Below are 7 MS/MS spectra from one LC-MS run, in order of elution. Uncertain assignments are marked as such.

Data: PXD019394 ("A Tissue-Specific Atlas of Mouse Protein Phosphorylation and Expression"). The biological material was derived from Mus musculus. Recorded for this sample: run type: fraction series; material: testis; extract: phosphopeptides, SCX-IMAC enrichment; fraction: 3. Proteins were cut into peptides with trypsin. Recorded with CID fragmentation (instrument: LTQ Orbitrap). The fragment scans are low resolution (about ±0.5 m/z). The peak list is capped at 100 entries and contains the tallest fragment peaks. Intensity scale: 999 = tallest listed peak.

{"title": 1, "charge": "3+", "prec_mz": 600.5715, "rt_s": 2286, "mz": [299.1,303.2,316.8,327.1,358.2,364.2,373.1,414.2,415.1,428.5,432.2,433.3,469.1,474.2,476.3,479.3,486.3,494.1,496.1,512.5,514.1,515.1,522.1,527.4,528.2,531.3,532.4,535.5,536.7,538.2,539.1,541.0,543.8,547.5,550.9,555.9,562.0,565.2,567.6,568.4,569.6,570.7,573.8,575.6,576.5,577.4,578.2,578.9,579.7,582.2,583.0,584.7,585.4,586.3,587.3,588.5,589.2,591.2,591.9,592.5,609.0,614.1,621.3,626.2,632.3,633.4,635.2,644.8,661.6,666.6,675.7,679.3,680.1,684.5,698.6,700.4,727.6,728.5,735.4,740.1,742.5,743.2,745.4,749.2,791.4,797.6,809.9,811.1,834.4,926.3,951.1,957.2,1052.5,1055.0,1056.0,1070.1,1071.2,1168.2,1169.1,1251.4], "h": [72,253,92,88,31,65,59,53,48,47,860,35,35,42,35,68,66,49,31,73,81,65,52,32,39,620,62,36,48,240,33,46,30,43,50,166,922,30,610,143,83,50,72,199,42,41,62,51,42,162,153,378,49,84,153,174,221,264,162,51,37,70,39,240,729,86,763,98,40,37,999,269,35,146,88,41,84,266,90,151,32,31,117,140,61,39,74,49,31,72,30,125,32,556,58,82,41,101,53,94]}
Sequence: YYSDS(+79.97)DDELTVEQR 0.70 or YYS(+79.97)DSDDELTVEQR 0.25
Positional isomers that this scan does not fully resolve.
Measured neutral mass: 1798.693 Da
Explained peaks for the leading candidate: 675.7: b11-H2O++ | 432.2: y3 | 635.2: b10++ | 632.3: y5 | 531.3: y4 | 567.6: prec-H3PO4+++ | 584.7: b9++ | 728.5: y12-H2O++ or y6-NH3 | 303.2: y2 | 626.2: b10-H2O++ | 587.3: y10-H3PO4++ | 749.2: b12++ | 957.2: b8-H3PO4 | 745.4: y6 | 1168.2: b9 | 644.8: y11-H3PO4++ | 1251.4: b10-H2O | 316.8: y5++ | 327.1: b2 | 633.4: y5 isotope | 586.3: b10-H3PO4++ | 926.3: b7 | 532.4: y4 isotope | 1169.1: b9 isotope | 700.4: b12-H3PO4++ | 433.3: y3 isotope

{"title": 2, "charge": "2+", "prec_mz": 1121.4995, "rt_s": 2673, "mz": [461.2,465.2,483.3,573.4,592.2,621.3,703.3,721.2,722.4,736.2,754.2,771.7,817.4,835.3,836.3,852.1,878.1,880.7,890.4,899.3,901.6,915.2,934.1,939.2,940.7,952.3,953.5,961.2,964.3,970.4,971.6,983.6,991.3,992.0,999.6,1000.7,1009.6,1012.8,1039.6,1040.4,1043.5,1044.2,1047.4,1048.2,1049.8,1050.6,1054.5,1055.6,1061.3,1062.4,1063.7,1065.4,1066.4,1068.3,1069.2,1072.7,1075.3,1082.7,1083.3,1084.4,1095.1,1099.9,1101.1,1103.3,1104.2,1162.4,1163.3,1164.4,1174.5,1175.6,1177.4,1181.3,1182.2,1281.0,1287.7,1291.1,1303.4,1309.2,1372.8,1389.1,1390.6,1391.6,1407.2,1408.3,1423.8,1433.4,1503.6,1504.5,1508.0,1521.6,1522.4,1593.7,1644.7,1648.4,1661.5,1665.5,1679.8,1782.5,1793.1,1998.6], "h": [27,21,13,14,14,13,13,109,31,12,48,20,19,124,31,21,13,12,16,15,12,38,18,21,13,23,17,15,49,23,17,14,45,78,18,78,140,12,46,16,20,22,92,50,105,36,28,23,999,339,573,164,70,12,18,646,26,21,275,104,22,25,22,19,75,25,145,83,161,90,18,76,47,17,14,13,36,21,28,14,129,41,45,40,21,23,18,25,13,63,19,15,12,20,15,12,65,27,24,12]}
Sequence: GS(+79.97)PGALSSDSELPENPYSQVK 0.85 or GSPGALS(+79.97)SDSELPENPYSQVK 0.10
Positional isomers that this scan does not fully resolve.
Calculated mass: 2240.9838 Da; Measured neutral mass: 2240.984 Da
Explained peaks for the leading candidate: 1061.3: y9 | 1072.7: prec-H3PO4++ | 1062.4: y9 isotope | 1083.3: b12-H3PO4 | 1174.5: y10 | 1163.3: b12-H2O | 1009.6: y19++ | 1390.6: y12 | 835.3: y7 | 721.2: y6 | 1084.4: b12-H3PO4 isotope | 1175.6: y10 isotope | 1164.4: b12-H2O isotope | 1181.3: b12 | 1679.8: y15 | 1521.6: b15 | 964.3: y8 | 754.2: b9-H3PO4 | 1182.2: b12 isotope | 1391.6: y12 isotope | 1303.4: y11 | 722.4: y6 isotope | 836.3: y7 isotope | 461.2: y4 | 1504.5: b15-NH3 | 970.4: b11-H3PO4 | 939.2: b10 | 852.1: b9 | 465.2: b6-H3PO4 | 1423.8: b15-H3PO4 | 1043.5: y9-H2O | 1522.4: b15 isotope | 971.6: b11-H3PO4 isotope

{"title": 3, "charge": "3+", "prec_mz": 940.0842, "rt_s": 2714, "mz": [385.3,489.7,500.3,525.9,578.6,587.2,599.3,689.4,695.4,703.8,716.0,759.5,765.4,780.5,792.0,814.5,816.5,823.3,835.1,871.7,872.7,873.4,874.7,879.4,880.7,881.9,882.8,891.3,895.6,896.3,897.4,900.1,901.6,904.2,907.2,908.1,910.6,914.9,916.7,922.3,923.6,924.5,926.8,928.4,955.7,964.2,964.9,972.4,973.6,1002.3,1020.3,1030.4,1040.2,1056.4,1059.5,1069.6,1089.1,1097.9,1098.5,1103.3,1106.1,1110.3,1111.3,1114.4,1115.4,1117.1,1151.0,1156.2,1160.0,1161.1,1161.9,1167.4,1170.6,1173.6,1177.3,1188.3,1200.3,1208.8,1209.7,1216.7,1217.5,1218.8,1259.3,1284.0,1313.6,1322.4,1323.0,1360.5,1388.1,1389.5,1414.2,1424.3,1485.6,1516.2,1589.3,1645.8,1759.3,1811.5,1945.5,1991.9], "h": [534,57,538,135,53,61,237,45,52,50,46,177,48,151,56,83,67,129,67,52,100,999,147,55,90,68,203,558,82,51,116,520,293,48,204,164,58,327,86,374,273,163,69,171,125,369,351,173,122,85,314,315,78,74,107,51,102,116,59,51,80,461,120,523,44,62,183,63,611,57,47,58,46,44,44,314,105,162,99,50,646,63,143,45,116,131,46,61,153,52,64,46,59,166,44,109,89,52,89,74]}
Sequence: ALEET(+79.97)PPDSPAAEQENSVNC(+57.02)VDPLR 0.85 or ALEETPPDS(+79.97)PAAEQENSVNC(+57.02)VDPLR 0.05
Positional isomers that this scan does not fully resolve.
Calculated mass: 2817.2164 Da; Measured neutral mass: 2817.231 Da
Explained peaks for the leading candidate: 873.4: y7 | 1217.5: b22++ | 1160.0: b21++ | 500.3: y4 | 385.3: y3 | 900.1: y16++ | 1110.3: b20++ | 922.3: b9-H3PO4 | 914.9: b17-H2O++ | 1030.4: b19++ | 1020.3: b9 | 1188.3: b11 or y21++ | 599.3: y5 | 1151.0: b21-H2O++ | 759.5: y6 | 972.4: y8 | 780.5: y13++ | 1259.3: b12 | 1322.4: b24++ | 823.3: b15++ | 1097.9: y20++ | 1313.6: b24-H2O++ | 1645.8: b15 | 1059.5: y9 | 1089.1: y20-H2O++ | 880.7: b16++ | 1002.3: b9-H2O | 814.5: b15-H2O++ | 1170.6: b11-H2O | 716.0: y12++ | 1173.6: y10

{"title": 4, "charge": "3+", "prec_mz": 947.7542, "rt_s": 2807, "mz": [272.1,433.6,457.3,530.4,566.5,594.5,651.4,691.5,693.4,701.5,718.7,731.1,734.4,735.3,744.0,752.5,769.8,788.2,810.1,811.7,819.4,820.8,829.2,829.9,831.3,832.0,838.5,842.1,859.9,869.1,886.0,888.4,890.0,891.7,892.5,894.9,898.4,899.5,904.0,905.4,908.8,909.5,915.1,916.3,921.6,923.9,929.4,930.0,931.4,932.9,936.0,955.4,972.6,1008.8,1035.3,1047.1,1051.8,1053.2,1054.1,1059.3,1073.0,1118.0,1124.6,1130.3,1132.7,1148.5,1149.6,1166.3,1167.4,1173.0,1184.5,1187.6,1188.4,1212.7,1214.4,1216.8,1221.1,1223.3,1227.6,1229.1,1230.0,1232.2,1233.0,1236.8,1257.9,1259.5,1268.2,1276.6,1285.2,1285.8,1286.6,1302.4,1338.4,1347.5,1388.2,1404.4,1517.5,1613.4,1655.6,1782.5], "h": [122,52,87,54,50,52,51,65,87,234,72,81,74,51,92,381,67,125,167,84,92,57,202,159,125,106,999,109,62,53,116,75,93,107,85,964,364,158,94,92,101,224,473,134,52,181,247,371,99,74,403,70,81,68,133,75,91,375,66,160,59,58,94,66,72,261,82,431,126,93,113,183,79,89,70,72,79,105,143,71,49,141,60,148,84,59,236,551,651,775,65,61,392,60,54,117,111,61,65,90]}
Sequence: LTLSGSDS(+79.97)VILGDTTNGANDEEDGQPR 0.30 or LTLSGS(+79.97)DSVILGDTTNGANDEEDGQPR 0.25 or LTLS(+79.97)GSDSVILGDTTNGANDEEDGQPR 0.25 or LT(+79.97)LSGSDSVILGDTTNGANDEEDGQPR 0.10
Positional isomers that this scan does not fully resolve.
Measured neutral mass: 2840.241 Da
Explained peaks for the leading candidate: 838.5: y16++ | 894.9: y17++ | 1285.8: b25++ | 1276.6: b25-H2O++ | 915.1: prec-H3PO4+++ | 1166.3: b11 | 1338.4: b13 | 752.5: y14++ | 1053.2: b10 | 1148.5: b11-H2O | 701.5: y13++ or y6 | 829.2: y16-H2O++ | 810.1: y15++ | 1059.3: y9 | 1236.8: b25-H3PO4++ | 1035.3: b10-H2O or y20-H3PO4++ | 1167.4: b11 isotope | 272.1: y2 | 842.1: b9-H3PO4 | 891.7: b18++ | 1223.3: b12 | 1782.5: b18 | 1257.9: y24++ | 1149.6: b11-H2O isotope | 955.4: b10-H3PO4 | 1054.1: b10 isotope | 1130.3: y10

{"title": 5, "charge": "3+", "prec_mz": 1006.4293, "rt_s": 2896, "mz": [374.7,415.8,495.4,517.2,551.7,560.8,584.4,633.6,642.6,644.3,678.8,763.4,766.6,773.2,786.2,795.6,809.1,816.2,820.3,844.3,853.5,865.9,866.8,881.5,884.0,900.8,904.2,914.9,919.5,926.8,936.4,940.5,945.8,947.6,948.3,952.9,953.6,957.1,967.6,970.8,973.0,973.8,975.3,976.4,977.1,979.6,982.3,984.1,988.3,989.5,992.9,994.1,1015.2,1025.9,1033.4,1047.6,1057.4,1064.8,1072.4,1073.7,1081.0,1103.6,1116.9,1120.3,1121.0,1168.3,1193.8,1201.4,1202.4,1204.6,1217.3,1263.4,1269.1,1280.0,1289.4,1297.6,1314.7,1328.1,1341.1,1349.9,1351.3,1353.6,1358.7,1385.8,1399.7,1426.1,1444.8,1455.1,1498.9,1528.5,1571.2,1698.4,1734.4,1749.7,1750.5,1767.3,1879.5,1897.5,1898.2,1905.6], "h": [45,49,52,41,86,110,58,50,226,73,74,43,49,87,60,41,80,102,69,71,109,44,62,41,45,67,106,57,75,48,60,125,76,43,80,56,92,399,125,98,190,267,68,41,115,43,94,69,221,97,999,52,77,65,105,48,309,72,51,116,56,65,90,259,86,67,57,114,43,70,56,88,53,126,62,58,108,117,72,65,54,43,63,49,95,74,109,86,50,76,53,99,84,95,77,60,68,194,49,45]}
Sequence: TISIDENMEPSPTGDFYPSPNS(+79.97)PAAGSR 0.80 or TISIDENMEPSPTGDFYPSPNSPAAGS(+79.97)R 0.05
Positional isomers that this scan does not fully resolve.
Measured neutral mass: 3016.266 Da
Explained peaks for the leading candidate: 992.9: y19++ | 1057.4: y20++ | 973.8: prec-H3PO4+++ | 1120.3: y11 | 1897.5: b17 | 940.5: b17-H2O++ | 560.8: y11++ | 1314.7: b24++ or b12 | 904.2: b8 | 1033.4: b9 | 773.2: b7 or y14++ | 1734.4: b16 | 900.8: y17++ | 1358.7: y25++ | 936.4: y9 | 1217.3: b11

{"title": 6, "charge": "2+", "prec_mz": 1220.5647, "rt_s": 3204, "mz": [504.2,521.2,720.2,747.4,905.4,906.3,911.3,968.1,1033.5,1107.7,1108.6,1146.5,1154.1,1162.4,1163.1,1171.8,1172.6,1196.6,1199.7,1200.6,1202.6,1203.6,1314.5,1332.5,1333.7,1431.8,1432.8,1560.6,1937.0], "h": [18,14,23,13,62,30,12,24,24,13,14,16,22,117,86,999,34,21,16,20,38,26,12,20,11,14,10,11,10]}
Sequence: (-17.03)-QVQS(+79.97)LTC(+57.02)EVDALKGTNESLER 0.85
Calculated mass: 2439.0989 Da; Measured neutral mass: 2439.115 Da
Explained peaks: 1171.8: prec-H3PO4++ | 905.4: y8 | 906.3: y8 isotope | 1033.5: y9 | 968.1: y17++ | 720.2: b6 | 1196.6: b11-H3PO4 | 504.2: y4 | 1199.7: y11-H2O | 521.2: b5-H3PO4 | 747.4: y6 | 911.3: b8-H3PO4

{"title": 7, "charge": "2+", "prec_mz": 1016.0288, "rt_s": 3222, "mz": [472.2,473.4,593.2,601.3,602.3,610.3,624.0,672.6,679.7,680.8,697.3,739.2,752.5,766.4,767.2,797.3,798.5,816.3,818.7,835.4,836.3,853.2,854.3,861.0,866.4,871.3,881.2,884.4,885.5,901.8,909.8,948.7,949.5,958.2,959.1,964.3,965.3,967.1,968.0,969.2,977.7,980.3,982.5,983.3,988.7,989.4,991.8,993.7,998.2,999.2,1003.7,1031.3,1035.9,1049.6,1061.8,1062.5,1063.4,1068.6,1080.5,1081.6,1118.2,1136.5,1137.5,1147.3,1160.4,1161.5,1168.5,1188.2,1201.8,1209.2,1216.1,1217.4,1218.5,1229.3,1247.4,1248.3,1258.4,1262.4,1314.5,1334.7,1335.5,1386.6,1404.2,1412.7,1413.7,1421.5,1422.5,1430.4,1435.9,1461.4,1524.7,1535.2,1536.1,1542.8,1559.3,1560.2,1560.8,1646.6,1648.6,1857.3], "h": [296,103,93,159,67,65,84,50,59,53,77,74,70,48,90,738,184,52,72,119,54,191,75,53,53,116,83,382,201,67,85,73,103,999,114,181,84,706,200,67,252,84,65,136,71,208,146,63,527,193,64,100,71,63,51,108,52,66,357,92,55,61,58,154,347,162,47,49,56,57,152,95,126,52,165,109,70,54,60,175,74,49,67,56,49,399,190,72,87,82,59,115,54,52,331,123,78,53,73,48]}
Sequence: LVGLNLSSS(+79.97)PVSPVESPLR 0.75 or LVGLNLSSSPVS(+79.97)PVESPLR 0.20
Positional isomers that this scan does not fully resolve.
Measured neutral mass: 2030.043 Da
Explained peaks for the leading candidate: 797.3: y7 | 967.1: prec-H3PO4++ | 1421.5: y13 | 884.4: y8 | 1080.5: y10 | 1559.3: b15 | 472.2: y4 | 885.5: y8 isotope | 853.2: b9-H3PO4 | 1422.5: y13 isotope | 798.5: y7 isotope | 1334.7: y12 | 1247.4: y11 | 601.3: y5 | 1147.3: b11 | 983.3: y9 | 1560.2: b15 isotope | 1248.3: y11 isotope | 1062.5: y10-H2O | 473.4: y4 isotope | 1031.3: b10-NH3 | 1217.4: b12-NH3 | 593.2: b6-NH3 | 1081.6: y10 isotope | 767.2: b8-NH3 | 909.8: y17++ | 624.0: y11++ | 881.2: y16++ | 697.3: b7 | 854.3: b9-H3PO4 isotope | 1648.6: y15 | 1430.4: b14 | 602.3: y5 isotope | 610.3: b6 | 1049.6: b11-H3PO4 | 1136.5: b12-H3PO4 | 1314.5: b13-NH3 | 1412.7: b14-H2O | 866.4: y8-H2O | 1646.6: b16 | 861.0: y17-H3PO4++ | 1229.3: y11-H2O | 766.4: b8-H2O